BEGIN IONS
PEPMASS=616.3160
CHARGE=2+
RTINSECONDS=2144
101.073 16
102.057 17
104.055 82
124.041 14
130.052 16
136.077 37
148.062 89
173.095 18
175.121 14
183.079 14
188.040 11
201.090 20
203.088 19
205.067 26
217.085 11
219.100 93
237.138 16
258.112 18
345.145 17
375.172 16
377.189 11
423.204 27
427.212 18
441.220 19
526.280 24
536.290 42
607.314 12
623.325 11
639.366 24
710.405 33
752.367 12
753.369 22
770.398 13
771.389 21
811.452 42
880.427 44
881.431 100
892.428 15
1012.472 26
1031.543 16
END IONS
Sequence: EAGYTAIVS[+27.9949]HR (90%)
Calculated mass: 1230.5993 Da
Explained intensity: 28%
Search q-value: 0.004
Neutral mass: 1230.617 Da
Labelled peaks: {"811.452": "y7+", "136.077": "imm Y", "710.405": "y6+", "526.280": "y4+", "639.366": "y5+", "201.090": "b2+", "173.095": "a2+", "258.112": "b3+", "427.212": "y3+", "102.057": "a1+", "1031.543": "y9+", "183.079": "b2-H2O+", "175.121": "y1+", "607.314": "parent-H2O++"}

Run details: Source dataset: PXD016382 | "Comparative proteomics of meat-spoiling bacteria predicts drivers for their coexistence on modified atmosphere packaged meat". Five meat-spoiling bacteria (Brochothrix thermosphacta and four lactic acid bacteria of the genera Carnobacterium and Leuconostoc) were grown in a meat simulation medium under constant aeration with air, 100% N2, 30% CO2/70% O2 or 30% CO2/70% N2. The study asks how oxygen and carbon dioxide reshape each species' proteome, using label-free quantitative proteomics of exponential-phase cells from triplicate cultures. Sample details: material: bacterial cells; medium: meat simulation medium; time: exponential growth phase. Digestion enzyme: trypsin. The instrument was Q Exactive HF-X, and the fragmentation method was HCD.